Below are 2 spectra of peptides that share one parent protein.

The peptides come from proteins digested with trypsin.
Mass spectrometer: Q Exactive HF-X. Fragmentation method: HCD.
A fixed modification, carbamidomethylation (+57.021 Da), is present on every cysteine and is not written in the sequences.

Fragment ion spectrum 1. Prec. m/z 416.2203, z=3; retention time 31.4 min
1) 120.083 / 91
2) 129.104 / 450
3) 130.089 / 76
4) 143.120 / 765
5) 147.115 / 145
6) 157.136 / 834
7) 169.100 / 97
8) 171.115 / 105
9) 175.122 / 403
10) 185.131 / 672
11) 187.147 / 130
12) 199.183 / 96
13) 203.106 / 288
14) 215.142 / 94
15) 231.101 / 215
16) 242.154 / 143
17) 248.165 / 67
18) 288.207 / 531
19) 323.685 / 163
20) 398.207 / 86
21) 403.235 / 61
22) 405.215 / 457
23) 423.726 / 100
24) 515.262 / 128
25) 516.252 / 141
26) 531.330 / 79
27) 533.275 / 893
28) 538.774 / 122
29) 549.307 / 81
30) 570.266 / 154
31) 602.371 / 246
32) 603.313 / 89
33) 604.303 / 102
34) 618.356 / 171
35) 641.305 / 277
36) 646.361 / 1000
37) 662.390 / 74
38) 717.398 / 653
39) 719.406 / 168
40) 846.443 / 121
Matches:
* GITEKDAEDIR (0.99)
Marked peaks:
- a2, 143.120
- b2, 171.115
- y1, 175.122
- y2, 288.207
- y3, 403.235
- y7^2, 423.726
- y9^2, 538.774
- y5, 603.313
- y7, 846.443

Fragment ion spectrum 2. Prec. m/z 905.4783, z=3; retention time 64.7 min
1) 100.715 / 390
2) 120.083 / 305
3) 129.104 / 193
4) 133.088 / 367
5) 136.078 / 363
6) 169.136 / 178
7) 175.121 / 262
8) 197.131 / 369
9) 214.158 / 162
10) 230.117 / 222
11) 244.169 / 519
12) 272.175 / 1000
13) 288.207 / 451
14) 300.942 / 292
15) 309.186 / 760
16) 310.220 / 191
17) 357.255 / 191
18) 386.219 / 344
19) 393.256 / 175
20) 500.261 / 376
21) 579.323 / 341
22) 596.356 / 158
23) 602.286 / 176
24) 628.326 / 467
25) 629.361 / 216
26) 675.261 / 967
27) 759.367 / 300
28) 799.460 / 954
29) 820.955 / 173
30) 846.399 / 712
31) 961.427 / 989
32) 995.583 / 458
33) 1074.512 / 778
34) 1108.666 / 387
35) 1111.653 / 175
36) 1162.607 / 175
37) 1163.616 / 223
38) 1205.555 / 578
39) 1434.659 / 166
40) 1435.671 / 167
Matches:
* KCNLLGLPVITATQMLDSMQNNPR (0.99)
Marked peaks:
- int. PV-CO, 169.136
- y1, 175.121
- int. PV, 197.131
- int. TQ, 230.117
- y2, 272.175
- y3, 386.219
- y4, 500.261
- b11-H2O^2, 596.356
- y5, 628.326
- y6, 759.367
- b7, 799.460
- b15^2, 820.955
- y7, 846.399
- y8, 961.427
- b9, 995.583
- y9, 1074.512
- b10, 1108.666
- y10, 1205.555
- y12, 1434.659
- y12 13C, 1435.671

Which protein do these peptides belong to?
Pyruvate kinase (pyk, A0A1D2LXA8, Brochothrix thermosphacta).

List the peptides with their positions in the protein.
GITEKDAEDIR (170-180), KCNLLGLPVITATQMLDSMQNNPR (267-290).

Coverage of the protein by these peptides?
Sequence coverage is 7% (35 of 474 residues).